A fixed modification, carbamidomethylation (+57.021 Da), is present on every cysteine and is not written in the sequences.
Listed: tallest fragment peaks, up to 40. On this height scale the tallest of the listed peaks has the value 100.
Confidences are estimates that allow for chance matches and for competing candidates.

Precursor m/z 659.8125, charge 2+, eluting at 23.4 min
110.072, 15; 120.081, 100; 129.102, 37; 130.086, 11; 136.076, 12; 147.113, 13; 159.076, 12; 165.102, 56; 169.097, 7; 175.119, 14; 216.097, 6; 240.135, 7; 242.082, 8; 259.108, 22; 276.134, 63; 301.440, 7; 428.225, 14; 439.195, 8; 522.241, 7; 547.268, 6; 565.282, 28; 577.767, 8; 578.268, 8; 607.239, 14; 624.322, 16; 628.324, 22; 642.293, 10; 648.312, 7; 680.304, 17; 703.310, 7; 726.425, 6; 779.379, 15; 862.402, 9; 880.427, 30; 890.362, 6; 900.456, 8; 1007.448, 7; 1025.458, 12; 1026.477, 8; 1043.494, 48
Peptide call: FQYTVN(+0.98)HSGHK (secure)
Molecular formula: C59H83N17O18
Theoretical neutral mass: 1317.6102 Da
Mass error: +0.2 ppm
Matched intensity: 66%
Observed mass: 1317.610 Da
Order not fixed by the main ion series: F1-Q2, S8-H10
Marked peaks: 147.113: y1 | 428.225: y4 | 565.282: y5 | 680.304: y6 | 779.379: y7 | 880.427: y8 | 1043.494: y9 | 522.241: y9^2 | 276.134: b2 | 439.195: b3 | 129.102: y1-18 | 130.086: y1-17 | 547.268: y5-18 | 1026.477: y9-17 | 577.767: y10-17^2 | 259.108: b2-17 | 110.072: imm. H | 120.081: imm. F | 136.076: imm. Y | 578.268: y10-17^2 13C

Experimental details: This sample is of Equus caballus origin. Embryo samples concentrated on 10K Amicon filters, short SDS-PAGE, in-gel reduction, alkylation, LysC and trypsin digestion; nano-LC on a 50 cm C18 EasySpray column coupled to a Q Exactive HF-X, data-dependent acquisition, MaxQuant analysis. Experimental condition: material: embryo (conceptus). The proteins were cleaved with trypsin. MS2 fragmentation method: HCD.